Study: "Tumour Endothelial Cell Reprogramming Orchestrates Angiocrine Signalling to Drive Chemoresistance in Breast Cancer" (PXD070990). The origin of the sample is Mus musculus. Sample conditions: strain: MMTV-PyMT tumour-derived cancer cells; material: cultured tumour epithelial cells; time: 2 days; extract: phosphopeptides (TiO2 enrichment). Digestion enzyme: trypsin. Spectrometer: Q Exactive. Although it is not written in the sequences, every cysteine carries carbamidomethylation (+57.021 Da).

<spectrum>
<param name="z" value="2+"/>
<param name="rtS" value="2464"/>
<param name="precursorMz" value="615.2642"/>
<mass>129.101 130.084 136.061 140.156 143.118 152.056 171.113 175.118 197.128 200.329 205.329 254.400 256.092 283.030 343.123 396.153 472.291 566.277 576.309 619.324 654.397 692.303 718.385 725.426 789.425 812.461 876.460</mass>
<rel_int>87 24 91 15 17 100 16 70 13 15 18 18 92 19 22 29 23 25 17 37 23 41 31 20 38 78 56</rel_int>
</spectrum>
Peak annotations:
y1 175.118
b3-H3PO4 256.092
b2 283.030
b4-H3PO4 343.123
y4 472.291
precursor-H3PO4 2+ 566.277
y5 619.324
y6 718.385
y7-CH4SO 725.426
y7 789.425
y8-CH4SO 812.461
y8 876.460
Likeliest peptide: S[Phospho]DASAVM[Oxidation]SPLR (confident)
Mods: phosphorylation on S1 and oxidation on M7 | Elemental formula: C46H81N14O21PS | Mass error: -1.7 ppm | Matched intensity: 49% | Backbone bonds with an ion: 7 of 10 | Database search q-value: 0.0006 | Organism: Mus musculus | Order taken from the database: S1-D2, S8-L10